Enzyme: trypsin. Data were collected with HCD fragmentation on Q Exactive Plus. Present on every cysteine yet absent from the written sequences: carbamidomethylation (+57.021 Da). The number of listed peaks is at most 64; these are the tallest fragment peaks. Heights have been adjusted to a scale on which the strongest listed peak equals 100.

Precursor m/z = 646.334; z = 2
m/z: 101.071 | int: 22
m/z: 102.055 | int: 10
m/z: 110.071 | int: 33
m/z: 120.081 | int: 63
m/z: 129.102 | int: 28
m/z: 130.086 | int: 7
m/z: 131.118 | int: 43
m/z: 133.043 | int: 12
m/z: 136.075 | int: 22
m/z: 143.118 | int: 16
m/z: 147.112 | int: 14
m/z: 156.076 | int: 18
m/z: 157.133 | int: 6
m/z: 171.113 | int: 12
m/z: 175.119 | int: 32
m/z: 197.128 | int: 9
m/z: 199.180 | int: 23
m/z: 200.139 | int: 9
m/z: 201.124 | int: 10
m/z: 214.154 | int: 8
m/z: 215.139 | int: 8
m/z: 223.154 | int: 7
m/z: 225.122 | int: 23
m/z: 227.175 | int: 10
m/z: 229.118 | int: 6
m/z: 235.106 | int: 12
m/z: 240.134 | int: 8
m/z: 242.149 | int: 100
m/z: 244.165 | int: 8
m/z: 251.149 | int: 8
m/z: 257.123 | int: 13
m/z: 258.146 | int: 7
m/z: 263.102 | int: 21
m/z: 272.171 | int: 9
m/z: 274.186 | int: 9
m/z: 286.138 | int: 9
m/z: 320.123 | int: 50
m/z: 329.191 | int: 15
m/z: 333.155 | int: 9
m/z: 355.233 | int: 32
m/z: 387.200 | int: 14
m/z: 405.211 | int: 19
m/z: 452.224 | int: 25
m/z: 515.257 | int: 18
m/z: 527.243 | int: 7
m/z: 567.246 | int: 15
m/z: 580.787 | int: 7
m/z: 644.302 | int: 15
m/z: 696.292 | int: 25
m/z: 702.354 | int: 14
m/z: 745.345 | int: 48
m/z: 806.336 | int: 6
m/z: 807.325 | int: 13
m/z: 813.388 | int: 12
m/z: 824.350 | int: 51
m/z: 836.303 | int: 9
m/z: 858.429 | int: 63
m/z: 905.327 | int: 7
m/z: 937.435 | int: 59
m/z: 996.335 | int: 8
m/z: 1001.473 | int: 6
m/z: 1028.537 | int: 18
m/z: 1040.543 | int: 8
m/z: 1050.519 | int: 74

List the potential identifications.
LQLLQEDYNR
Conf.: 0.99

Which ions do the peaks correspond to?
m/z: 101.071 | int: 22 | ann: Q immonium
m/z: 102.055 | int: 10 | ann: E immonium
m/z: 110.071 | int: 33 | ann: unassigned
m/z: 120.081 | int: 63 | ann: unassigned
m/z: 129.102 | int: 28 | ann: unassigned
m/z: 130.086 | int: 7 | ann: unassigned
m/z: 131.118 | int: 43 | ann: unassigned
m/z: 133.043 | int: 12 | ann: unassigned
m/z: 136.075 | int: 22 | ann: Y immonium
m/z: 143.118 | int: 16 | ann: unassigned
m/z: 147.112 | int: 14 | ann: unassigned
m/z: 156.076 | int: 18 | ann: unassigned
m/z: 157.133 | int: 6 | ann: unassigned
m/z: 171.113 | int: 12 | ann: unassigned
m/z: 175.119 | int: 32 | ann: y1
m/z: 197.128 | int: 9 | ann: unassigned
m/z: 199.180 | int: 23 | ann: unassigned
m/z: 200.139 | int: 9 | ann: unassigned
m/z: 201.124 | int: 10 | ann: unassigned
m/z: 214.154 | int: 8 | ann: a2
m/z: 215.139 | int: 8 | ann: unassigned
m/z: 223.154 | int: 7 | ann: unassigned
m/z: 225.122 | int: 23 | ann: b2-NH3
m/z: 227.175 | int: 10 | ann: unassigned
m/z: 229.118 | int: 6 | ann: unassigned
m/z: 235.106 | int: 12 | ann: unassigned
m/z: 240.134 | int: 8 | ann: unassigned
m/z: 242.149 | int: 100 | ann: b2
m/z: 244.165 | int: 8 | ann: unassigned
m/z: 251.149 | int: 8 | ann: unassigned
m/z: 257.123 | int: 13 | ann: unassigned
m/z: 258.146 | int: 7 | ann: unassigned
m/z: 263.102 | int: 21 | ann: unassigned
m/z: 272.171 | int: 9 | ann: unassigned
m/z: 274.186 | int: 9 | ann: unassigned
m/z: 286.138 | int: 9 | ann: unassigned
m/z: 320.123 | int: 50 | ann: unassigned
m/z: 329.191 | int: 15 | ann: unassigned
m/z: 333.155 | int: 9 | ann: unassigned
m/z: 355.233 | int: 32 | ann: b3
m/z: 387.200 | int: 14 | ann: unassigned
m/z: 405.211 | int: 19 | ann: unassigned
m/z: 452.224 | int: 25 | ann: y3
m/z: 515.257 | int: 18 | ann: unassigned
m/z: 527.243 | int: 7 | ann: unassigned
m/z: 567.246 | int: 15 | ann: y4
m/z: 580.787 | int: 7 | ann: y9-H2O++
m/z: 644.302 | int: 15 | ann: unassigned
m/z: 696.292 | int: 25 | ann: y5
m/z: 702.354 | int: 14 | ann: unassigned
m/z: 745.345 | int: 48 | ann: unassigned
m/z: 806.336 | int: 6 | ann: y6-H2O
m/z: 807.325 | int: 13 | ann: y6-NH3
m/z: 813.388 | int: 12 | ann: unassigned
m/z: 824.350 | int: 51 | ann: y6
m/z: 836.303 | int: 9 | ann: unassigned
m/z: 858.429 | int: 63 | ann: unassigned
m/z: 905.327 | int: 7 | ann: unassigned
m/z: 937.435 | int: 59 | ann: y7
m/z: 996.335 | int: 8 | ann: unassigned
m/z: 1001.473 | int: 6 | ann: unassigned
m/z: 1028.537 | int: 18 | ann: unassigned
m/z: 1040.543 | int: 8 | ann: unassigned
m/z: 1050.519 | int: 74 | ann: y8

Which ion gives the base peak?
The signal at m/z 242.149 is annotated b2: the first 2 residues (LQ), charge 1+.